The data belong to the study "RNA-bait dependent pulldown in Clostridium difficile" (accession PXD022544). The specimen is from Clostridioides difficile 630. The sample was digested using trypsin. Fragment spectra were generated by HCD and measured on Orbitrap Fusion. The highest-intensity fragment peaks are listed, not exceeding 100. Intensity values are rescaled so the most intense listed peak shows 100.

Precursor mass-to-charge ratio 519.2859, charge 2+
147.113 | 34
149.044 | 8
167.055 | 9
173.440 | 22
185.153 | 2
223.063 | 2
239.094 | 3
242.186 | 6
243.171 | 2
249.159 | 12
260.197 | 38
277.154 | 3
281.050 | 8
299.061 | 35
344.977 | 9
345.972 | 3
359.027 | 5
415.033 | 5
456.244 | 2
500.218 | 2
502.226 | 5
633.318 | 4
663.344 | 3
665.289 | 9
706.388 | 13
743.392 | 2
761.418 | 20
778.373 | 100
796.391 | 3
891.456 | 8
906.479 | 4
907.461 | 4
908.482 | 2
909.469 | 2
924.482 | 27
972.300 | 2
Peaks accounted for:
147.113,y1
242.186,y2-H2O
243.171,y2-NH3
249.159,a2
260.197,y2
277.154,b2
502.226,int. TRED
663.344,b5
761.418,y6
778.373,b6
891.456,b7
924.482,y7
Interpretation: IYTREDIK
P(correct): 99%
Formula: C46H76N12O15; Error: +1.9 ppm; Cleavages seen: 5 of 7; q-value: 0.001; Measured neutral mass: 1036.557 Da; Order not fixed by the main ion series: T3-E5